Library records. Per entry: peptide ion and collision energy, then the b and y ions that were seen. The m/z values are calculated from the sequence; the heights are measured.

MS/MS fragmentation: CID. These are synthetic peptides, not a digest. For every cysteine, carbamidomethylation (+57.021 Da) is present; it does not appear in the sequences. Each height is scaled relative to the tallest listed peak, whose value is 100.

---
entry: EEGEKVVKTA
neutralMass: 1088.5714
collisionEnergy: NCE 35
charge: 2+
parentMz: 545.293
data:
- [500.769, 100, "b9 2+"]
- [445.157, 78, "b4"]
- [899.483, 76, "b8"]
- [416.250, 57, "y8 2+"]
- [480.772, 54, "y9 2+"]
- [191.103, 47, "y2"]
- [771.388, 45, "b7"]
- [517.334, 39, "y5"]
- [418.266, 37, "y4"]
- [645.429, 34, "y6"]
- [319.198, 30, "y3"]
- [831.493, 30, "y8"]
- [672.320, 23, "b6"]
- [450.245, 13, "b8 2+"]
- [259.092, 12, "b2"]
- [259.171, 12, "y5 2+"]
- [323.218, 10, "y6 2+"]
- [387.740, 7, "y7 2+"]
- [316.114, 6, "b3"]
- [573.251, 5, "b5"]
- [774.472, 1, "y7"]

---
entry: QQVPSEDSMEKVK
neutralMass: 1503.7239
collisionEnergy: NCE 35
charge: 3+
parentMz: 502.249
data:
- [575.276, 100, "y10 2+"]
- [624.811, 11, "y11 2+"]
- [418.713, 8, "y7 2+"]
- [361.199, 7, "y6 2+"]
- [526.750, 4, "y9 2+"]
- [634.359, 3, "y5"]
- [679.816, 3, "b12 2+"]
- [374.276, 3, "y3"]
- [721.391, 2, "y6"]
- [836.418, 2, "y7"]
- [503.319, 2, "y4"]
- [483.234, 1, "y8 2+"]
- [317.683, 1, "y5 2+"]
- [356.193, 1, "b3"]
- [187.642, 1, "y3 2+"]
- [688.840, 1, "y12 2+"]
- [246.181, 1, "y2"]
- [257.124, 1, "b2"]
- [453.246, 1, "b4"]
- [630.282, 1, "b11 2+"]
- [669.320, 1, "b6"]
- [147.113, 1, "y1"]
- [784.347, 1, "b7"]
- [252.163, 1, "y4 2+"]
- [540.278, 1, "b5"]
- [965.461, 1, "y8"]
- [871.379, 1, "b8"]
- [1052.493, 1, "y9"]
- [1131.462, 1, "b10"]
- [1002.420, 1, "b9"]

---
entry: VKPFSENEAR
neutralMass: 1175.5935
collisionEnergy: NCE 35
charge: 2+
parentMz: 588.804
data:
- [949.437, 100, "y8"]
- [475.222, 46, "y8 2+"]
- [705.316, 13, "y6"]
- [228.171, 13, "b2"]
- [539.270, 5, "y9 2+"]
- [931.452, 5, "b8"]
- [246.156, 3, "y2"]
- [852.385, 2, "y7"]
- [466.230, 2, "b8 2+"]
- [489.242, 2, "y4"]
- [688.366, 2, "b6"]
- [472.292, 2, "b4"]
- [618.284, 1, "y5"]
- [175.119, 1, "y1"]
- [1002.489, 1, "b9"]
- [426.696, 1, "y7 2+"]
- [375.199, 1, "y3"]
- [325.223, 1, "b3"]
- [802.409, 1, "b7"]
- [280.166, 1, "b5 2+"]

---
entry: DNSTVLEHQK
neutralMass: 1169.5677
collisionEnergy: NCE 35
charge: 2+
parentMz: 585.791
data:
- [654.357, 100, "y5"]
- [528.278, 62, "y9 2+"]
- [753.425, 56, "y6"]
- [471.256, 44, "y8 2+"]
- [541.273, 42, "y4"]
- [854.473, 40, "y7"]
- [412.230, 27, "y3"]
- [941.505, 25, "y8"]
- [896.411, 22, "b8"]
- [230.077, 14, "b2"]
- [1024.469, 12, "b9"]
- [275.171, 11, "y2"]
- [517.225, 6, "b5"]
- [317.109, 5, "b3"]
- [427.740, 5, "y7 2+"]
- [759.352, 4, "b7"]
- [377.216, 3, "y6 2+"]
- [630.309, 3, "b6"]
- [418.157, 3, "b4"]
- [327.682, 1, "y5 2+"]
- [448.709, 1, "b8 2+"]
- [1055.548, 1, "y9"]

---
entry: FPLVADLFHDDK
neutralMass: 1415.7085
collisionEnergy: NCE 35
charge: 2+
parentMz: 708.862
data:
- [960.442, 100, "y8"]
- [635.327, 58, "y11 2+"]
- [1059.510, 50, "y9"]
- [635.809, 40, "b11 2+"]
- [1172.595, 37, "y10"]
- [889.405, 36, "y7"]
- [1155.583, 31, "b10"]
- [774.378, 28, "y6"]
- [586.801, 23, "y10 2+"]
- [643.345, 23, "b6"]
- [457.281, 21, "b4"]
- [661.294, 19, "y5"]
- [514.226, 16, "y4"]
- [358.213, 15, "b3"]
- [1040.556, 13, "b9"]
- [262.140, 12, "y2"]
- [245.128, 10, "b2"]
- [1270.610, 10, "b11"]
- [377.167, 10, "y3"]
- [756.429, 9, "b7"]
- [903.497, 8, "b8"]
- [528.318, 8, "b5"]
- [578.295, 4, "b10 2+"]
- [1269.647, 4, "y11"]
- [530.259, 3, "y9 2+"]
- [480.725, 2, "y8 2+"]
- [520.782, 1, "b9 2+"]
- [387.693, 1, "y6 2+"]
- [445.206, 1, "y7 2+"]

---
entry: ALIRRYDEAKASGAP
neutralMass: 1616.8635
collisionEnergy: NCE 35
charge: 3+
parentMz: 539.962
data:
- [751.907, 100, "b14 2+"]
- [444.756, 20, "b7 2+"]
- [530.293, 6, "y6"]
- [608.844, 5, "b10 2+"]
- [716.389, 5, "b13 2+"]
- [644.362, 4, "b11 2+"]
- [730.373, 4, "y8"]
- [509.277, 3, "b8 2+"]
- [454.314, 2, "b4"]
- [888.505, 2, "b7"]
- [504.735, 2, "y10 2+"]
- [687.878, 1, "b12 2+"]
- [717.378, 1, "y13 2+"]
- [601.330, 1, "y7"]
- [544.796, 1, "b9 2+"]
- [660.836, 1, "y12 2+"]
- [187.108, 1, "y2"]
- [387.243, 1, "b6 2+"]
- [298.213, 1, "b3"]
- [365.690, 1, "y8 2+"]
- [845.400, 1, "y9"]
- [402.198, 1, "y5"]
- [305.711, 1, "b5 2+"]
- [185.128, 1, "b2"]
- [1088.585, 1, "b9"]
- [244.129, 1, "y3"]
- [423.204, 1, "y9 2+"]
- [773.478, 1, "b6"]
- [331.161, 1, "y4"]
- [1017.548, 1, "b8"]
- [301.169, 1, "y7 2+"]
- [1008.463, 1, "y10"]

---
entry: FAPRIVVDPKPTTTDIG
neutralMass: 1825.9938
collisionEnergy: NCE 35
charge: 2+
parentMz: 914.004
data:
- [898.515, 100, "b8"]
- [929.494, 97, "y9"]
- [704.346, 15, "y7"]
- [819.946, 12, "b15 2+"]
- [1123.662, 9, "b10"]
- [783.488, 8, "b7"]
- [876.488, 7, "b16 2+"]
- [684.419, 3, "b6"]
- [804.951, 2, "y15 2+"]
- [1044.521, 2, "y10"]
- [498.287, 1, "b9 2+"]
- [756.425, 1, "y14 2+"]
- [585.351, 1, "b5"]
- [832.441, 1, "y8"]
- [840.470, 1, "y16 2+"]
- [762.433, 1, "b14 2+"]
- [1143.589, 1, "y11"]
- [472.267, 1, "b4"]
- [1355.742, 1, "y13"]
- [711.909, 1, "b13 2+"]
- [995.567, 1, "b9"]
- [1242.658, 1, "y12"]
- [1321.763, 1, "b12"]
- [678.374, 1, "y13 2+"]
- [506.246, 1, "y5"]
- [607.293, 1, "y6"]
- [661.385, 1, "b12 2+"]
- [416.724, 1, "y8 2+"]
- [1608.896, 1, "y15"]
- [1220.715, 1, "b11"]
- [1523.858, 1, "b14"]
- [405.198, 1, "y4"]
- [572.298, 1, "y11 2+"]
- [465.251, 1, "y9 2+"]
- [304.150, 1, "y3"]
- [1511.843, 1, "y14"]
- [562.335, 1, "b10 2+"]
- [1422.810, 1, "b13"]

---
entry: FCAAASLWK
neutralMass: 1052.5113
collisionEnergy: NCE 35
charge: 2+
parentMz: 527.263
data:
- [746.420, 100, "y7"]
- [308.106, 33, "b2"]
- [675.382, 26, "y6"]
- [604.345, 12, "y5"]
- [453.729, 10, "y8 2+"]
- [379.143, 10, "b3"]
- [450.181, 5, "b4"]
- [333.192, 5, "y2"]
- [906.450, 4, "y8"]
- [907.413, 4, "b8"]
- [533.308, 3, "y4"]
- [446.276, 2, "y3"]
- [521.218, 2, "b5"]
- [721.334, 1, "b7"]
- [608.250, 1, "b6"]
- [267.158, 1, "y4 2+"]
- [338.195, 1, "y6 2+"]
- [373.713, 1, "y7 2+"]
- [302.676, 1, "y5 2+"]

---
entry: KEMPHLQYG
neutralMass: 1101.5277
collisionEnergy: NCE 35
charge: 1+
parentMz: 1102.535
data:
- [1027.503, 100, "b8"]
- [714.357, 83, "y6"]
- [864.440, 70, "b7"]
- [736.381, 61, "b6"]
- [845.397, 34, "y7"]
- [617.304, 18, "y5"]
- [974.440, 16, "y8"]
- [623.297, 13, "b5"]
- [389.185, 3, "b3"]
- [480.245, 2, "y4"]
- [367.161, 1, "y3"]
- [486.238, 1, "b4"]

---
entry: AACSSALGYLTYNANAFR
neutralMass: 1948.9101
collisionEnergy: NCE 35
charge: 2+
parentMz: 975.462
data:
- [1289.627, 100, "y11"]
- [956.458, 79, "y8"]
- [1069.542, 77, "y9"]
- [855.411, 58, "y7"]
- [692.347, 58, "y6"]
- [1232.606, 36, "y10"]
- [881.382, 30, "b9"]
- [1402.711, 29, "y12"]
- [661.297, 20, "b7"]
- [1095.514, 18, "b11"]
- [994.466, 17, "b10"]
- [507.267, 17, "y4"]
- [578.305, 16, "y5"]
- [1258.577, 13, "b12"]
- [1443.657, 11, "b14"]
- [718.319, 10, "b8"]
- [1473.749, 10, "y13"]
- [393.224, 8, "y3"]
- [1628.737, 8, "b16"]
- [904.425, 8, "y16 2+"]
- [322.187, 7, "y2"]
- [548.213, 7, "b6"]
- [1372.620, 6, "b13"]
- [1557.700, 4, "b15"]
- [1647.812, 4, "y15"]
- [1775.806, 4, "b17"]
- [1560.781, 4, "y14"]
- [824.410, 2, "y15 2+"]
- [780.894, 2, "y14 2+"]
- [477.176, 2, "b5"]
- [303.112, 1, "b3"]
- [390.144, 1, "b4"]
- [645.317, 1, "y11 2+"]
- [535.275, 1, "y9 2+"]
- [737.378, 1, "y13 2+"]
- [1807.843, 1, "y16"]